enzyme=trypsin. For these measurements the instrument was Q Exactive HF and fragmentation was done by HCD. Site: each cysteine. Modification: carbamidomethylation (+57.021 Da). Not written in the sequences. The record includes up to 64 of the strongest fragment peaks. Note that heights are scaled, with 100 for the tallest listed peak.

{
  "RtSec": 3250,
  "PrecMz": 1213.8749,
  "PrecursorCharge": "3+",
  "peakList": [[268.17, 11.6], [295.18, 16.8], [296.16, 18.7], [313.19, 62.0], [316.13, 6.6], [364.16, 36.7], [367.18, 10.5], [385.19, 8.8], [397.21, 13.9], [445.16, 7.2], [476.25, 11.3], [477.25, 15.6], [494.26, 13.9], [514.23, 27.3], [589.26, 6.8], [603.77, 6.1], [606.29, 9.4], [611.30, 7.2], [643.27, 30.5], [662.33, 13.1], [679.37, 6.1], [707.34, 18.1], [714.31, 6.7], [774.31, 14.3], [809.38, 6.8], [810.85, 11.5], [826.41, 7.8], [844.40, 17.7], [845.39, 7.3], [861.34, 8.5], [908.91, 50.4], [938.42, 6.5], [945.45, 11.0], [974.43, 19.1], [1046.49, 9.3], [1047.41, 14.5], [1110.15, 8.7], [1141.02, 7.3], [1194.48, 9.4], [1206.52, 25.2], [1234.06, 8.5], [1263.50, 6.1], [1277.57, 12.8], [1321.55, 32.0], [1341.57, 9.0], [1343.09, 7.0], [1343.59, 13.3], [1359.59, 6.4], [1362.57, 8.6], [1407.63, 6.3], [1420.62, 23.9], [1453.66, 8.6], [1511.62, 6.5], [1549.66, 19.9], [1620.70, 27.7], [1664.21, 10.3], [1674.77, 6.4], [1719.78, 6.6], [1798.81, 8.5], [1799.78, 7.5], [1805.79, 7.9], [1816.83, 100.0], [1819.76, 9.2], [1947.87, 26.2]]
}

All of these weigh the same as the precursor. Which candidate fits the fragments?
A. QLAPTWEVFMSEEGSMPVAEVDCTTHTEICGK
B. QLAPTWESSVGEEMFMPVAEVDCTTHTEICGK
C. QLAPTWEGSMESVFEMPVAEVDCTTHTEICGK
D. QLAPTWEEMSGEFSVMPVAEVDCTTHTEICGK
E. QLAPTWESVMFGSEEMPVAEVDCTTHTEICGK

D = QLAPTWEEMSGEFSVMPVAEVDCTTHTEICGK. The counts of b and y ions that match are 23 for A, 23 for B, 23 for C, 28 for D and 23 for E.

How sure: 0.99
Interpreted peaks: y16 = 1816.83, b3 = 313.19, y16^2 = 908.91, y3 = 364.16, y11 = 1321.55, int PTWEE = 643.27, y14 = 1620.70, int PTWE = 514.23, y17 = 1947.87, y10 = 1206.52, y12 = 1420.62, y13 = 1549.66, y17^2 = 974.43, b3-17 = 296.16, y6 = 707.34, y7 = 844.40, b3-18 = 295.18, y4 = 477.25, int PTWEEM = 774.31, b5-17 = 494.26, int PVAE = 397.21, y24^2+i = 1343.59, y23^2 = 1277.57, int PVA = 268.17, y14^2 = 810.85, y8 = 945.45, int PTW-18 = 367.18, y29^2 = 1664.21, y5 = 606.29, y9 = 1046.49, b12-18 = 1341.57, int PTW = 385.19, y16-18 = 1798.81, y22^2 = 1234.06, b16-18 = 1805.79, b7 = 826.41, y16-17 = 1799.78, y20^2 = 1141.02, int PVAEVD = 611.30, y24^2 = 1343.09, y5-17 = 589.26, b7-17 = 809.38, int WE = 316.13, y15 = 1719.78, b8-17 = 938.42, b12 = 1359.59, y25^2 = 1407.63, y10^2 = 603.77